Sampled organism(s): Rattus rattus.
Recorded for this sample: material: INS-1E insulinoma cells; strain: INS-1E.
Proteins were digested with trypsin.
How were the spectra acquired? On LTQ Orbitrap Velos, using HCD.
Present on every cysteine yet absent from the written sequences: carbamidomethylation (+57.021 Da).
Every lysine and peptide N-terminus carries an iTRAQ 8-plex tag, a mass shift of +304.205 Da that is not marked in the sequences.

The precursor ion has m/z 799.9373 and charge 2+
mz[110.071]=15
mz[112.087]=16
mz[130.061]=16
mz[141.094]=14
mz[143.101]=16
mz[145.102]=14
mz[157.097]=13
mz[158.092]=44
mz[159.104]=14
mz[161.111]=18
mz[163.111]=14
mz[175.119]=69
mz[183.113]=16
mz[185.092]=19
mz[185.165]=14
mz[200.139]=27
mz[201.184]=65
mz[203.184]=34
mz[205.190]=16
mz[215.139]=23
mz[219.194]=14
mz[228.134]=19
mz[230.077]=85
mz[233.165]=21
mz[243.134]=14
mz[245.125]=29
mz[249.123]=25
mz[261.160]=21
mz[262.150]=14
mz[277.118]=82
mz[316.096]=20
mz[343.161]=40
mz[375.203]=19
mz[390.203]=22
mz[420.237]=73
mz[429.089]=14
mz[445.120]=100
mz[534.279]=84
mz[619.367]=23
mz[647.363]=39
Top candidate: DNLFEIVTTSR, 0.99
Elemental formula: C63[13C]7H115N18[15N]O23; Calculated monoisotopic mass: 1597.8618 Da; Error: -1.1 ppm; Matched intensity: 35%; Bonds covered: 5 of 10; Protein match: Pleckstrin homology domain containing A1 (Plekha1, A0A8I5ZUX8); Location: 286-296
Peak annotations:
112.087 immonium R-NH3
158.092 y1-NH3
175.119 y1
245.125 y2-NH3
262.150 y2
375.203 int(NLF)
390.203 int(LFE)
420.237 b1
534.279 b2
619.367 a3
647.363 b3